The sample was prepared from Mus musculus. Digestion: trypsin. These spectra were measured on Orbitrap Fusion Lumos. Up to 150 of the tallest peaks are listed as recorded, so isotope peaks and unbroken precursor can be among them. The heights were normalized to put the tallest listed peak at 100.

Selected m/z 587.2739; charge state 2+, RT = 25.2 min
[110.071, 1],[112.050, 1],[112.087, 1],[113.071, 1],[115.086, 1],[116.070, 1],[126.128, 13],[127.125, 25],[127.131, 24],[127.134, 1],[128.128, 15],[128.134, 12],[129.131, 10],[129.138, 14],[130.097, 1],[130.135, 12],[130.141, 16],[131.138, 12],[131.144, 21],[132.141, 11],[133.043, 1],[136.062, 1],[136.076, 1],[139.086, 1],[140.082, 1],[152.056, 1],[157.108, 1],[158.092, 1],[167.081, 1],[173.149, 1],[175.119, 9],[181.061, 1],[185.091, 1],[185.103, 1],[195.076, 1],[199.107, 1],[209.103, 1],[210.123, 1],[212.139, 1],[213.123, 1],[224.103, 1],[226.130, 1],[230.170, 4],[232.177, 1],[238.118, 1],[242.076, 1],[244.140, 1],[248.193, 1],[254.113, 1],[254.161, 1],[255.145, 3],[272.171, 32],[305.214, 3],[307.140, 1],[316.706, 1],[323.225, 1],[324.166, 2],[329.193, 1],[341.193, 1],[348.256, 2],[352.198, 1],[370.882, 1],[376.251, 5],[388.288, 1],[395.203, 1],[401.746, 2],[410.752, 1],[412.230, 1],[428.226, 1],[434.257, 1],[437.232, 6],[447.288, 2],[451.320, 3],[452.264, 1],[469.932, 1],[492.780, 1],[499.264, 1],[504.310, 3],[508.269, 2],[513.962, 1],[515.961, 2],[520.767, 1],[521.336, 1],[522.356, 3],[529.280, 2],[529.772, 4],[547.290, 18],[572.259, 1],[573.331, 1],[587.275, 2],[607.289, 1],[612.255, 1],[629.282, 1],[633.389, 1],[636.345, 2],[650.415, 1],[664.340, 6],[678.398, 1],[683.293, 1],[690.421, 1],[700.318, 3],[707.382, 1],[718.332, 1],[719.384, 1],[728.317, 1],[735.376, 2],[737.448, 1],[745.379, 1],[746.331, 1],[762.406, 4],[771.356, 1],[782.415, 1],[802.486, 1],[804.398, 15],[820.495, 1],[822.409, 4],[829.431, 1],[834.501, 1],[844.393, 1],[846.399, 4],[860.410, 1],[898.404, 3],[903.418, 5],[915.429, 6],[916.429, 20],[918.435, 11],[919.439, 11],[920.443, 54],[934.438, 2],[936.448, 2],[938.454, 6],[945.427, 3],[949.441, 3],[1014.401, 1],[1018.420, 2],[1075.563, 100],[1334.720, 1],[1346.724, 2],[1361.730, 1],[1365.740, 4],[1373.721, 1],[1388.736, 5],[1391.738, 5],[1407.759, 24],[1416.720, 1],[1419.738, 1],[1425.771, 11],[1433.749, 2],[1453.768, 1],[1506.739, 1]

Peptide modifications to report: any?
The answer is yes: a TMTpro tag on the N-terminus, carbamidomethylation on C4 and phosphorylation on S6.

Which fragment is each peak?
| m/z | ion |
|---|---|
| 175.119 | y1 |
| 272.171 | y2 |
| 376.251 | b1 |
| 447.288 | b2 |
| 504.310 | b3 |
| 664.340 | b4 |
| 735.376 | b5 |
| 157.108 | y1-H2O |
| 158.092 | y1-NH3 |
| 254.161 | y2-H2O |
| 255.145 | y2-NH3 |
| 341.193 | y3-H3PO4 |
| 412.230 | y4-H3PO4 |
| 572.259 | y5-H3PO4 |
| 629.282 | y6-H3PO4 |
| 700.318 | y7-H3PO4 |
| 804.398 | b6-H3PO4 |
| 348.256 | a1 |
| 636.345 | a4 |
| 707.382 | a5 |
| 587.275 | prec^2 |
| 112.087 | R-NH3 immonium |
| 133.043 | C(cam) immonium |
| 305.214 | cleaved tag |
| 126.128 | reporter ion |
| 127.125 | reporter ion |
| 127.131 | reporter ion |
| 127.134 | reporter ion |
| 128.128 | reporter ion |
| 128.134 | reporter ion |
| 129.131 | reporter ion |
| 129.138 | reporter ion |
| 130.135 | reporter ion |
| 130.141 | reporter ion |
| 131.138 | reporter ion |
| 131.144 | reporter ion |
| 132.141 | reporter ion |

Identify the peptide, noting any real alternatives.
(+304.21)-AAGC(+57.02)AS(+79.97)PR
Est. probability: 99%

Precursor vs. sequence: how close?
Error -0.1 ppm vs. calculated m/z 587.2740.